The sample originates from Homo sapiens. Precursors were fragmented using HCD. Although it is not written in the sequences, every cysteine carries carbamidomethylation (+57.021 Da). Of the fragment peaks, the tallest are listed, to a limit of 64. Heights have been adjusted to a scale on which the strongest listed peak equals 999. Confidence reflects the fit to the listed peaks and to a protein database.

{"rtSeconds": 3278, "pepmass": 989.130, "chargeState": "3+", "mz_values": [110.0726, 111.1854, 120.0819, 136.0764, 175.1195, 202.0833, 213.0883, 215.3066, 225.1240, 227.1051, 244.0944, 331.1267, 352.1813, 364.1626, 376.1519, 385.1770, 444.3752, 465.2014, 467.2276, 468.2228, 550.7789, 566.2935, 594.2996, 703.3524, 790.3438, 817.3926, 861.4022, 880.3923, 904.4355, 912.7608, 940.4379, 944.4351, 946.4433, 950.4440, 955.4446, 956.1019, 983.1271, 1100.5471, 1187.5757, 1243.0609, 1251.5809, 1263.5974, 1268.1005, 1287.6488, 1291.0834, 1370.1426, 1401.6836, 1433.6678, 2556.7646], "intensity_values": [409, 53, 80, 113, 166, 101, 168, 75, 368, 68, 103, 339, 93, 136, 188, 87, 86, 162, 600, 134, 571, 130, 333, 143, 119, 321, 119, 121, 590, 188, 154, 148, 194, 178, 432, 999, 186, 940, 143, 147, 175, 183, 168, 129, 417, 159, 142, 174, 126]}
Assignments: [(175.1195, "y(1)"), (467.2276, "y(3)"), (566.2935, "y(4)"), (703.3524, "y(5)"), (352.1813, "y(5)++"), (817.3926, "y(6)"), (904.4355, "y(7)"), (1100.5471, "y(9)"), (550.7789, "y(9)++"), (1187.5757, "y(10)"), (594.2996, "y(10)++"), (983.1271, "precursor-H2O+++"), (202.0833, "int(SN)"), (227.1051, "int(PE)"), (244.0944, "int(NE)"), (331.1267, "int(SNE)"), (364.1626, "int(PEH)"), (110.0726, "imm. H"), (136.0764, "imm. Y")]
Match: (+43.01)-LICSISNEVPEHPCVSPVSNHVYER (90%)
Formula: C126H197N37O42S2
Calculated mass: 2964.3858 Da
Precursor neutral mass: 2964.368 Da
Order taken from the database: L1-V15, P17-V18, Y23-E24